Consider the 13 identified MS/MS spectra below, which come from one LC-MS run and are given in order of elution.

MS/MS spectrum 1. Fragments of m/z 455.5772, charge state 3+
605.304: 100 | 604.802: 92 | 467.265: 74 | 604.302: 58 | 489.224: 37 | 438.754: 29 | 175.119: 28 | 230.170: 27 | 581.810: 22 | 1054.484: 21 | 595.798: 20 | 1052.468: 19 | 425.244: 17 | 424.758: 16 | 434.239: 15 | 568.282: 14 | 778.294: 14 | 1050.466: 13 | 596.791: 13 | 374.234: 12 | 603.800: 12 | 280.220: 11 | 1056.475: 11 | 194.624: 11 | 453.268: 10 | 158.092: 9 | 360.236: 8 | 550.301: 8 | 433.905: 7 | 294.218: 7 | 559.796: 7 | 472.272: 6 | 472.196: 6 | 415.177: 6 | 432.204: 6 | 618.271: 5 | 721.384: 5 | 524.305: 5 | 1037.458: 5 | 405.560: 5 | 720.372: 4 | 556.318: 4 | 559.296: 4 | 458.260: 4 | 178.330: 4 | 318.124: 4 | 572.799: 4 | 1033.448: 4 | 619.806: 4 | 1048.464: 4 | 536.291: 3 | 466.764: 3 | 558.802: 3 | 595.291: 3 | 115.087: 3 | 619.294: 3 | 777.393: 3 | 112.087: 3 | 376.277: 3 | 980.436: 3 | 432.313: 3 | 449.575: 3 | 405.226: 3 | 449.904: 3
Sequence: (tmt)-K(tmt)C(cam)EGPC(cam)R 0.99
Bonds covered: 5 of 6
Stretches of unproven order: P5-C6
Fragment annotation: 112.087 is imm R-NH3, 158.092 is y1-NH3, 175.119 is y1, 230.170 is intact tag, 294.218 is b1++, 318.124 is y2-NH3, 374.234 is b2++, 415.177 is y3-NH3, 432.204 is y3, 438.754 is b3++, 449.575 is p-H2O+++, 449.904 is p-NH3+++, 458.260 is b4-H2O++, 467.265 is b4++, 472.196 is y4-NH3, 489.224 is y4, 618.271 is y5, 778.294 is y6

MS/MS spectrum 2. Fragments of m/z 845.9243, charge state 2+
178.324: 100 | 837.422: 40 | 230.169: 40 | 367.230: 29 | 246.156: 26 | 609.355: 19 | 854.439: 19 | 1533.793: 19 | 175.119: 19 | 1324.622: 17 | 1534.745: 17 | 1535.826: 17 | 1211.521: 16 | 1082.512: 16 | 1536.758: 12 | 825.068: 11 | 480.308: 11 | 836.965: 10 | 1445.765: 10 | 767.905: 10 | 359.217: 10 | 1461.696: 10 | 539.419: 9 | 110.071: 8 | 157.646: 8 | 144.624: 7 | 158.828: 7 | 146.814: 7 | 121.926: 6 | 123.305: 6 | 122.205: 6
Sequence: (tmt)-HLEMNPHFGSHR 0.90
Bonds covered: 5 of 11
Stretches of unproven order: M4-N5, P6-H11
Fragment annotation: 110.071 is imm H, 175.119 is y1, 230.169 is intact tag, 367.230 is b1, 480.308 is b2, 609.355 is b3, 837.422 is y7, 854.439 is b5, 1324.622 is y11

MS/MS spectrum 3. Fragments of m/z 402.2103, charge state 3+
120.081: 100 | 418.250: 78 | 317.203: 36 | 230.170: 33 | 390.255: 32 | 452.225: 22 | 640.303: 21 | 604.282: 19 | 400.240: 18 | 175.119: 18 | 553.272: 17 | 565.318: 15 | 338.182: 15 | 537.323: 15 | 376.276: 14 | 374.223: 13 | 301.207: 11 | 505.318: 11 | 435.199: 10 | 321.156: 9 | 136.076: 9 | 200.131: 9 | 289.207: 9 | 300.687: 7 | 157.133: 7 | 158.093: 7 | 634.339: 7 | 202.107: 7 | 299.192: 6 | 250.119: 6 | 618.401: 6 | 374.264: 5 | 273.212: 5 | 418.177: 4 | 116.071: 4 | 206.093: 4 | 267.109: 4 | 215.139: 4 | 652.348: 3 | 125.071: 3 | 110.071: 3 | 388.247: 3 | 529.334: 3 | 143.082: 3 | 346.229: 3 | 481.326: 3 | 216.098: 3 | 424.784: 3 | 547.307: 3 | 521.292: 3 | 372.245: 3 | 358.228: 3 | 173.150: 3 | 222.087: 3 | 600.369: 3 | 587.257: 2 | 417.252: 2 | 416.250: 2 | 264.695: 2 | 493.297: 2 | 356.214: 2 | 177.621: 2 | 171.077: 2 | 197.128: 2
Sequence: (tmt)-STFSTNYR 0.99
Bonds covered: 7 of 7
Stretches of unproven order: none
Fragment annotation: 120.081 is imm F, 136.076 is imm Y, 158.093 is y1-NH3, 175.119 is y1, 216.098 is internal TN, 230.170 is intact tag, 289.207 is a1, 317.203 is b1, 321.156 is y2-NH3, 338.182 is y2, 390.255 is a2, 400.240 is b2-H2O, 418.250 is b2, 435.199 is y3-NH3, 452.225 is y3, 537.323 is a3, 547.307 is b3-H2O, 553.272 is y4, 565.318 is b3, 634.339 is b4-H2O, 640.303 is y5, 652.348 is b4

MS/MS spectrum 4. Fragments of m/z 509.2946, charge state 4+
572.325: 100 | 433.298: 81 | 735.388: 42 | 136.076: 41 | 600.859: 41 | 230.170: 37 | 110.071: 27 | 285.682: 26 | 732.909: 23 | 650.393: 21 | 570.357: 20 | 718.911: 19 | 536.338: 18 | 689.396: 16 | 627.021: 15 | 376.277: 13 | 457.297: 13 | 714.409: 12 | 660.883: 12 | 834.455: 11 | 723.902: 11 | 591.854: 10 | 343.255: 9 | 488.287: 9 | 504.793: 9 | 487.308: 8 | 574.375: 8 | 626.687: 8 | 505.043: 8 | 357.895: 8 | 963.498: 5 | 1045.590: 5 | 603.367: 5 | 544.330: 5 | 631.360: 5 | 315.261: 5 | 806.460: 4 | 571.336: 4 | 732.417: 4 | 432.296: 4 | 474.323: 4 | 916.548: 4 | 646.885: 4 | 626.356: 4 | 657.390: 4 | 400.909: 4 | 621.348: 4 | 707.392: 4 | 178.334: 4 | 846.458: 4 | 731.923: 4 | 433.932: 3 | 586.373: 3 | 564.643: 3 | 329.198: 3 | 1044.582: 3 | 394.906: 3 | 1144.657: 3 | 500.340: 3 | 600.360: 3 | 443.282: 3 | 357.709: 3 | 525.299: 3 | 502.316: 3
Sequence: (tmt)-INDYVEK(tmt)GSHGK(tmt) 0.99
Bonds covered: 11 of 11
Stretches of unproven order: none
Fragment annotation: 110.071 is imm H, 136.076 is imm Y, 230.170 is intact tag, 285.682 is y3++, 315.261 is a1, 329.198 is y4++, 343.255 is b1, 357.709 is y5++, 357.895 is y6+++, 376.277 is y1, 400.909 is y7+++, 433.298 is y2, 433.932 is y8+++, 457.297 is b2, 487.308 is internal EK(tmt), 488.287 is y9+++, 502.316 is internal K(tmt)GS, 504.793 is p-H2O++++, 505.043 is p-NH3++++, 536.338 is y6++, 544.330 is a3, 564.643 is y11+++, 570.357 is y3, 572.325 is b3, 586.373 is internal VEK(tmt), 591.854 is y7-H2O++, 600.859 is y7++, 631.360 is internal EK(tmt)GS, 650.393 is y8++, 657.390 is y4, 660.883 is b7++, 689.396 is b8++, 707.392 is a4, 714.409 is y5, 723.902 is b9-H2O++, 731.923 is y9++, 732.909 is b9++, 735.388 is b4, 806.460 is a5, 834.455 is b5, 846.458 is y11++, 963.498 is b6

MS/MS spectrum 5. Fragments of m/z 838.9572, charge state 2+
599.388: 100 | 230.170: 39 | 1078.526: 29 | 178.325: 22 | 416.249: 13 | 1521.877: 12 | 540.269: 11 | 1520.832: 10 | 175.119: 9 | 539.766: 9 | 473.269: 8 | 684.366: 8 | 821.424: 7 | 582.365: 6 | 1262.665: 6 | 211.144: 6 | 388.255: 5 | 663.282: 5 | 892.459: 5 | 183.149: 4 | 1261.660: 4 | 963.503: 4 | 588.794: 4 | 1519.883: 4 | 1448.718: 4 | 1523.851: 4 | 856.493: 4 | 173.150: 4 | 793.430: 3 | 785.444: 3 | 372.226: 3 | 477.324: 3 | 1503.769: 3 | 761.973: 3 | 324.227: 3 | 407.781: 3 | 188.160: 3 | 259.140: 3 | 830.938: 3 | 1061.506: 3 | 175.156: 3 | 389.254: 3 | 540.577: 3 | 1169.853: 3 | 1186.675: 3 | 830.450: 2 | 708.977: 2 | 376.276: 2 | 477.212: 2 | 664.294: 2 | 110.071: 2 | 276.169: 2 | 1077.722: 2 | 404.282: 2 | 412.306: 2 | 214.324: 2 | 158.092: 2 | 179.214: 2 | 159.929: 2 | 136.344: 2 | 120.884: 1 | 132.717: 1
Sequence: (tmt)-WGPNHAADPIITR 0.99
Bonds covered: 10 of 12
Stretches of unproven order: P3-N4, P9-I10
Fragment annotation: 110.071 is imm H, 158.092 is y1-NH3, 175.119 is y1, 183.149 is internal PI-CO, 211.144 is internal PI, 230.170 is intact tag, 259.140 is y2-NH3, 276.169 is y2, 324.227 is internal PII, 372.226 is y3-NH3, 388.255 is a1, 389.254 is y3, 416.249 is b1, 473.269 is b2, 539.766 is b8++, 540.269 is b8++ isotope, 582.365 is y5-NH3, 599.388 is y5, 684.366 is b4, 785.444 is y7, 793.430 is a5, 821.424 is b5, 830.450 is p-NH3++, 856.493 is y8, 892.459 is b6, 963.503 is b7, 1061.506 is b8-NH3, 1078.526 is b8, 1261.660 is y12, 1262.665 is y12 isotope

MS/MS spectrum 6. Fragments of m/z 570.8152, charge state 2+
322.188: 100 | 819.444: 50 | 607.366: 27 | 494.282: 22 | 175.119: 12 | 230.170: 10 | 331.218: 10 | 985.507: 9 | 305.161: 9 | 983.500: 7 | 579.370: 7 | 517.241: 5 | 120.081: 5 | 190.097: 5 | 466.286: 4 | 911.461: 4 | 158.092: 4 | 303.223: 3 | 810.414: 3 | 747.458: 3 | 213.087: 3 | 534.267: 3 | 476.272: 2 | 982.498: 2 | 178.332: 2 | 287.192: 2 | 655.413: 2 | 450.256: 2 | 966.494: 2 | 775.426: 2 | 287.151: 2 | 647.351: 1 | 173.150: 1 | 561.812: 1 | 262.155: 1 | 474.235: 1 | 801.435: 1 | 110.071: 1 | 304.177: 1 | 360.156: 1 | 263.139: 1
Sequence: (tmt)-TYLPDFR 0.99
Bonds covered: 5 of 6
Stretches of unproven order: P4-D5
Fragment annotation: 120.081 is imm F, 158.092 is y1-NH3, 175.119 is y1, 213.087 is internal PD, 230.170 is intact tag, 303.223 is a1, 304.177 is y2-H2O, 305.161 is y2-NH3, 322.188 is y2, 331.218 is b1, 360.156 is internal PDF, 466.286 is a2, 476.272 is b2-H2O, 494.282 is b2, 517.241 is y4-NH3, 534.267 is y4, 561.812 is p-H2O++, 579.370 is a3, 607.366 is b3, 647.351 is y5, 801.435 is b5-H2O, 810.414 is y6, 819.444 is b5

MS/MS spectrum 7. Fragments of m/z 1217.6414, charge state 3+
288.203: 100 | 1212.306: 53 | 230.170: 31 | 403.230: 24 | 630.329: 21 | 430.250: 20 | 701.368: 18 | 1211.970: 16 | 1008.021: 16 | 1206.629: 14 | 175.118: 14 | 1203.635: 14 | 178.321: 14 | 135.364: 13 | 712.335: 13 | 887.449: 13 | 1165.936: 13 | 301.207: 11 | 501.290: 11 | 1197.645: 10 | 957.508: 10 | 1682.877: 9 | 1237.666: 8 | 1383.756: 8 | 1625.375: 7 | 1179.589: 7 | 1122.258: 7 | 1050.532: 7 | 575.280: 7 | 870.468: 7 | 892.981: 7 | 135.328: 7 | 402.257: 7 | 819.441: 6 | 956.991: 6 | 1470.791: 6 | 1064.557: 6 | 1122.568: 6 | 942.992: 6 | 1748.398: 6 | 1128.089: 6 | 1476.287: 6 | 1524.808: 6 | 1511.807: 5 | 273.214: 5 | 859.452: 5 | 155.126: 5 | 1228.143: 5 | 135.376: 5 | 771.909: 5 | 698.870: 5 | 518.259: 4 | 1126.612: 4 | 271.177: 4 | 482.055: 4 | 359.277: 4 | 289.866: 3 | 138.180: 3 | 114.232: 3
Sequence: (tmt)-AEAEAWYQTK(tmt)FETLQAQAGK(tmt)HGDDLR 0.99
Bonds covered: 19 of 25
Stretches of unproven order: Y7-K10, F11-E12, A16-Q17, G19-K20
Fragment annotation: 175.118 is y1, 230.170 is intact tag, 271.177 is y2-NH3, 273.214 is a1, 288.203 is y2, 301.207 is b1, 402.257 is a2, 403.230 is y3, 430.250 is b2, 501.290 is b3, 518.259 is y4, 575.280 is y5, 630.329 is b4, 698.870 is y11++, 701.368 is b5, 712.335 is y6, 819.441 is y13++, 859.452 is a6, 887.449 is b6, 956.991 is b12++, 1008.021 is y16++, 1126.612 is y8, 1128.089 is b15++, 1197.645 is y9, 1211.970 is p-NH3+++, 1212.306 is p-NH3+++ isotope, 1524.808 is y12

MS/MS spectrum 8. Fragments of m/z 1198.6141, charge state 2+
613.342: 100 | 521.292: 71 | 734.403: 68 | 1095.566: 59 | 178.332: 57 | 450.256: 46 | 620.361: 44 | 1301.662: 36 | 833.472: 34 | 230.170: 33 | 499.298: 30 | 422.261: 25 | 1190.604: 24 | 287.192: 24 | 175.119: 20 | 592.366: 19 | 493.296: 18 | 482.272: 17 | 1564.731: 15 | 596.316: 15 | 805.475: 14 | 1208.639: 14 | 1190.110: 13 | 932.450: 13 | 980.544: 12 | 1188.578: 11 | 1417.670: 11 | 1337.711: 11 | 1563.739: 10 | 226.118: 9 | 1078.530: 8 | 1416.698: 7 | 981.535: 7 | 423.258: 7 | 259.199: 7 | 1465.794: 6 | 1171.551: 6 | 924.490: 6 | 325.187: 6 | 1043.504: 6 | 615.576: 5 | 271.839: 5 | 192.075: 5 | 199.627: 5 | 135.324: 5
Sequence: (tmt)-GYAVNVFDIQQGFDNPQVR 0.99
Bonds covered: 13 of 18
Stretches of unproven order: G12-D14, P16-V18
Fragment annotation: 175.119 is y1, 226.118 is internal PQ, 230.170 is intact tag, 259.199 is a1, 287.192 is b1, 325.187 is internal PQV, 422.261 is a2, 450.256 is b2, 482.272 is y4-NH3, 493.296 is a3, 499.298 is y4, 521.292 is b3, 592.366 is a4, 596.316 is y5-NH3, 613.342 is y5, 620.361 is b4, 734.403 is b5, 805.475 is a6, 833.472 is b6, 932.450 is y8, 980.544 is b7, 1095.566 is b8, 1171.551 is y10-NH3, 1188.578 is y10, 1190.110 is p-NH3++, 1190.604 is p-NH3++ isotope, 1301.662 is y11, 1416.698 is y12

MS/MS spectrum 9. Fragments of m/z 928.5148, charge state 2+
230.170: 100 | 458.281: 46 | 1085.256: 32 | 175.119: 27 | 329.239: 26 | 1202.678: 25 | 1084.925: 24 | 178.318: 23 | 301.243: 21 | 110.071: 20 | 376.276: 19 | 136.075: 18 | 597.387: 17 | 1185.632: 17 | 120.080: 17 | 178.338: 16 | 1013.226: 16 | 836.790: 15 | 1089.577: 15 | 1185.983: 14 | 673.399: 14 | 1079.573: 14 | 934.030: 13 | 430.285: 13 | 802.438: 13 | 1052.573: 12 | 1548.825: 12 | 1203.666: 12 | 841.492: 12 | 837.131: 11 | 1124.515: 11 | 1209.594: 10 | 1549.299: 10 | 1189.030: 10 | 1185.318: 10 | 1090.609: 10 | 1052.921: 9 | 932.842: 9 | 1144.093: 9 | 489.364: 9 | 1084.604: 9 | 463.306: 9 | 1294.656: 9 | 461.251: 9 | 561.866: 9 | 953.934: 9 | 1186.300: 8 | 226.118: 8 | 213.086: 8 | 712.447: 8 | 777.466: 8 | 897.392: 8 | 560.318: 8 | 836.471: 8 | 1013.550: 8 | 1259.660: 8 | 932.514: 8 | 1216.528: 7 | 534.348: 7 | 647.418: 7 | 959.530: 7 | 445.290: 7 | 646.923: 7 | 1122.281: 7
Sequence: (tmt)-TVSFIM(ox)ADEQLK(tmt) 0.90
Bonds covered: 5 of 11
Stretches of unproven order: T1-V2, S3-I5, A7-Q10
Fragment annotation: 120.080 is imm F, 230.170 is intact tag, 376.276 is y1, 430.285 is b2, 489.364 is y2, 777.466 is b5, 932.514 is y6, 1079.573 is y7

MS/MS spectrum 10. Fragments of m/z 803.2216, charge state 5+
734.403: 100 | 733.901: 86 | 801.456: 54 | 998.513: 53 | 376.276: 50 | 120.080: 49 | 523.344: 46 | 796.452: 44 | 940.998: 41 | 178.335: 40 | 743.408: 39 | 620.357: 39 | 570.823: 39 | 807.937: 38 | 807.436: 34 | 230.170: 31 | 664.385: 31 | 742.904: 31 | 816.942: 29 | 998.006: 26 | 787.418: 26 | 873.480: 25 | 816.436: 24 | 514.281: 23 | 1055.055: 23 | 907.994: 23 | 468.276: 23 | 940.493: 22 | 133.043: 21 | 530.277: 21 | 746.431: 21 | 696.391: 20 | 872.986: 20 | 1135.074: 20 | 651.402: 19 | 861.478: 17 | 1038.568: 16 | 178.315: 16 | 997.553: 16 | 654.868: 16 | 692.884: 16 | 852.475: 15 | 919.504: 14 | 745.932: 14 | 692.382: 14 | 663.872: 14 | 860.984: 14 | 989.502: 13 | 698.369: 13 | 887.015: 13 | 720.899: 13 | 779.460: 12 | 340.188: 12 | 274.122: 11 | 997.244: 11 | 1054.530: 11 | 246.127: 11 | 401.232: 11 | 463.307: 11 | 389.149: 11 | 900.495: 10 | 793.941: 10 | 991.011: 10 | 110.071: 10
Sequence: (tmt)-THPVHPELVSGTFLC(cam)LDC(cam)QTVIRDVEQQFK(tmt) 0.99
Bonds covered: 19 of 29
Stretches of unproven order: T1-H2, P3-H5, P6-E7, C15-L16, C18-Q19, I22-E26
Fragment annotation: 110.071 is imm H, 120.080 is imm F, 133.043 is imm C(cam), 230.170 is intact tag, 246.127 is internal LC(cam)-CO, 274.122 is internal LC(cam), 340.188 is internal PEL, 376.276 is y1, 389.149 is internal C(cam)LD, 401.232 is b5++, 468.276 is b2, 514.281 is b7++, 523.344 is y2, 570.823 is b8++, 620.357 is b9++, 651.402 is y3, 654.868 is b10-H2O++, 663.872 is b10++, 692.382 is b11++, 692.884 is b11++ isotope, 696.391 is y9++, 733.901 is b12-H2O++, 734.403 is b12-H2O++ isotope, 742.904 is b12++, 743.408 is b12++ isotope, 745.932 is y10++, 746.431 is y10++ isotope, 779.460 is y4, 796.452 is y11++, 801.456 is b5, 807.436 is b13-H2O++, 807.937 is b13-H2O++ isotope, 816.436 is b13++, 816.942 is b13++ isotope, 872.986 is b14++, 940.493 is y13++, 940.998 is y13++ isotope, 989.502 is y14-NH3++, 998.006 is y14++, 998.513 is y14++ isotope

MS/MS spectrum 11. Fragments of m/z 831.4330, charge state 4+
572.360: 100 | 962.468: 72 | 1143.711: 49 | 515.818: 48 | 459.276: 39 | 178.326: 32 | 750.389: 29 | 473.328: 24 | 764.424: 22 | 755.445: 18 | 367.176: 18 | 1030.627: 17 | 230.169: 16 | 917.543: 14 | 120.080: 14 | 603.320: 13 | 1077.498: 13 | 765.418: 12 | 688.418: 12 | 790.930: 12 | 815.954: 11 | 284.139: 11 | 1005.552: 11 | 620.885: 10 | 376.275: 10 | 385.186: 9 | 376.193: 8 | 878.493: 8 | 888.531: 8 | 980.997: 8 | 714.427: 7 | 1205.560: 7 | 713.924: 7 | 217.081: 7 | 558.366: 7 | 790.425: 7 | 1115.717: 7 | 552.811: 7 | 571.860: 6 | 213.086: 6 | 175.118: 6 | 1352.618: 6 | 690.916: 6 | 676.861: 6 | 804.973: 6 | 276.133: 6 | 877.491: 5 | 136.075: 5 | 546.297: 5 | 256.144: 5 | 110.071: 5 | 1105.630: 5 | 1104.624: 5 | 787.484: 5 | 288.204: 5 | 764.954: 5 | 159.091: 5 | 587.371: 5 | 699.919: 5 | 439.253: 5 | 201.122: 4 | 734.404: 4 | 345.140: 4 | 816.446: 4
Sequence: (tmt)-K(tmt)ASGDLIPWTVSEQFQDPDFGGLSGGR 0.99
Bonds covered: 14 of 26
Stretches of unproven order: K1-D5, T10-Q14, P18-D19, G22-L23, S24-G26
Fragment annotation: 120.080 is imm F, 159.091 is imm W, 175.118 is y1, 201.122 is internal TV, 213.086 is internal DP, 217.081 is internal SE, 230.169 is intact tag, 256.144 is internal PW-CO, 276.133 is internal QF, 284.139 is internal PW, 345.140 is internal SEQ, 367.176 is internal PWT-H2O, 376.193 is y4, 385.186 is internal PWT, 439.253 is internal DLIP, 459.276 is b5++, 515.818 is b6++, 546.297 is y6, 572.360 is b7++, 603.320 is y7, 620.885 is b8++, 713.924 is b9++, 714.427 is b9++ isotope, 750.389 is y8, 755.445 is b10-H2O++, 804.973 is b11-H2O++, 917.543 is b5, 962.468 is y10, 1030.627 is b6, 1077.498 is y11, 1115.717 is a7, 1143.711 is b7, 1205.560 is y12, 1352.618 is y13

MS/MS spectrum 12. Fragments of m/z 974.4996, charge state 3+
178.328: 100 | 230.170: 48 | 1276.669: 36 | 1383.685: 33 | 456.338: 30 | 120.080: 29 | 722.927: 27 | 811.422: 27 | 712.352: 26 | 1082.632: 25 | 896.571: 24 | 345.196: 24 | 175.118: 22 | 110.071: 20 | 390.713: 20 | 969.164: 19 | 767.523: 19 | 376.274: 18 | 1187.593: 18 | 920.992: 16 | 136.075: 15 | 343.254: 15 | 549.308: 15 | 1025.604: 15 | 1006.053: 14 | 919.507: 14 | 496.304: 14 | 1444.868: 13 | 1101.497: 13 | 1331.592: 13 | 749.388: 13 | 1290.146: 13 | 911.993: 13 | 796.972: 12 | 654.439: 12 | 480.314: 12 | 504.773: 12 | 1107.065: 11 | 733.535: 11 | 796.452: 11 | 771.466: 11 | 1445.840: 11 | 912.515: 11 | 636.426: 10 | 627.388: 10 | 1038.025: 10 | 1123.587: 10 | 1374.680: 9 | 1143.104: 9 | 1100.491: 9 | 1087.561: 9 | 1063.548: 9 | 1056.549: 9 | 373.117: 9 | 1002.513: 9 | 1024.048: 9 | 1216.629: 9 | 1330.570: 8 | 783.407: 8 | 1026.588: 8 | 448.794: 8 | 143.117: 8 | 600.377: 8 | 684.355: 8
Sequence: (tmt)-DFGYVC(cam)ETEFPAK(tmt)AVAEFLNR 0.99
Bonds covered: 10 of 20
Stretches of unproven order: F2-Y4, C6-E7, T8-E9, P11-K13, A14-V15, A16-E17, F18-N20
Fragment annotation: 120.080 is imm F, 136.075 is imm Y, 175.118 is y1, 230.170 is intact tag, 345.196 is b1, 549.308 is y4, 684.355 is a4, 712.352 is b4, 722.927 is y11++, 749.388 is y6, 796.452 is y12++, 811.422 is b5, 919.507 is y8, 1100.491 is b7, 1330.570 is b9, 1444.868 is y11

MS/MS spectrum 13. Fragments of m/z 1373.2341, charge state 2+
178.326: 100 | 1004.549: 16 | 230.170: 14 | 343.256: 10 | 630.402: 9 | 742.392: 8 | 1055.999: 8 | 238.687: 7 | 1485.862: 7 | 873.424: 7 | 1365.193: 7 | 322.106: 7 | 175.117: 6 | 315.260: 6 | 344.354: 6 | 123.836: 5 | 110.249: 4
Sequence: (tmt)-LSTVASTDILATVLEEMPPFPER 0.90
Bonds covered: 6 of 22
Stretches of unproven order: S2-V4, A5-D8, I9-E16, P18-E22
Fragment annotation: 175.117 is y1, 230.170 is intact tag, 315.260 is a1, 343.256 is b1, 630.402 is b4, 742.392 is y6, 873.424 is y7, 1004.549 is b8

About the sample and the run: This one is from Homo sapiens. The sample: material: cultured cells. The protease used was trypsin. Mass spectrometer Orbitrap Fusion Lumos, fragmentation HCD.